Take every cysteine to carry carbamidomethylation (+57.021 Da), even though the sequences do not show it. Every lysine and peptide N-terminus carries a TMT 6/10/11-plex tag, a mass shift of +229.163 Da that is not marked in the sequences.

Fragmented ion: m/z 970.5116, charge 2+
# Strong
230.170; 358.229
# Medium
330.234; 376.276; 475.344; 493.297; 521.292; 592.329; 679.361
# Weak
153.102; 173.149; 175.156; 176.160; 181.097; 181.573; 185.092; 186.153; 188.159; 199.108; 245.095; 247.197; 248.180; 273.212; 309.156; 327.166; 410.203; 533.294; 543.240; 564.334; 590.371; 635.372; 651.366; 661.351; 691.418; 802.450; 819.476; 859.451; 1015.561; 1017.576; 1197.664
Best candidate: QYASPM[Oxidation]PTQTDVK
Confidence in the match: 0.99
Formula: C79[13C]8H140N18[15N]2O27S; Monoisotopic mass: 1939.0127 Da; Precursor mass error: -2.1 ppm; Explained intensity: 87%; Protein's organism: Mus musculus; Neutral mass: 1939.009 Da
Peak annotations: 230.170 [cleaved tag] | 358.229 [b1] | 475.344 [y2] | 521.292 [b2] | 493.297 [a2] | 376.276 [y1] | 330.234 [a1] | 592.329 [b3] | 679.361 [b4] | 651.366 [a4] | 1017.576 [y7] | 590.371 [y3] | 661.351 [b4-H2O] | 691.418 [y4] | 564.334 [a3] | 543.240 [int. PTQTD] | 181.097 [int. PT-H2O] | 245.095 [int. PM[Oxidation]] | 1197.664 [y9-CH4SO] | 327.166 [int. PTQ] | 819.476 [y5] | 309.156 [int. PTQ-H2O] | 859.451 [b6-CH4SO] | 802.450 [y5-NH3] | 199.108 [int. PT] | 185.092 [int. SP]

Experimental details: Source organism: Mus musculus. The sample: strain: C57BL/6J background; material: hippocampus; time: postnatal day 20; extract: total proteome (phospho-enrichment flow-through), high-pH reversed-phase fraction; tmt mix: 5 control and 5 Ndr1/2 double knockout hippocampi; fraction: high-pH fraction 4. Proteins were proteolysed with trypsin. Peptides were fragmented with HCD and the spectra were recorded on Orbitrap Eclipse.